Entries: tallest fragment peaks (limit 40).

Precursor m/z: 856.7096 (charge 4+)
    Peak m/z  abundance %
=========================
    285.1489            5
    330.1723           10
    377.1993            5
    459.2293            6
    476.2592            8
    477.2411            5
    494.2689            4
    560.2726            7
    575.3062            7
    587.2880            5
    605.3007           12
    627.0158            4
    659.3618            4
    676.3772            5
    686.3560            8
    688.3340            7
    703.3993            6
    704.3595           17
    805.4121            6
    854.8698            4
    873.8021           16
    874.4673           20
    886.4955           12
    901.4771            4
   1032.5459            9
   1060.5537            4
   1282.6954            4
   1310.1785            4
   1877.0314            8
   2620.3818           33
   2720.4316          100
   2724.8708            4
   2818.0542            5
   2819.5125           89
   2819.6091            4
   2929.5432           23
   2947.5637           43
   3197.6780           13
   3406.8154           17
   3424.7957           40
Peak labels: 575.3062 y5 | 703.3993 y6 +K | 1877.0314 y17 | 1310.1785 y25(2+) | 873.8021 y25(3+) | 2720.4316 y26 +T | 2819.5125 y27 +V | 2947.5637 y28 +Q | 330.1723 b3 +VET | 477.2411 b4 +F | 605.3007 b5 +Q | 704.3595 b6 +V | 805.4121 b7 +T | 459.2293 b4-H2O | 587.2880 b5-H2O | 686.3560 b6-H2O | 2929.5432 b28-NH3
Best match: VETFQVTGSEGELGIFHGHTPLLSAIKPGM[+15.9949]VR
Est. probability: 85%
Formula: C153H243N41O46S; Cleavages seen: 8 of 31; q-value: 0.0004

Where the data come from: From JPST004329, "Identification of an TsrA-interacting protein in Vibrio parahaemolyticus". Sample details: organism: Vibrio parahaemolyticus; strain: RIMD2210633. The digesting enzyme was trypsin.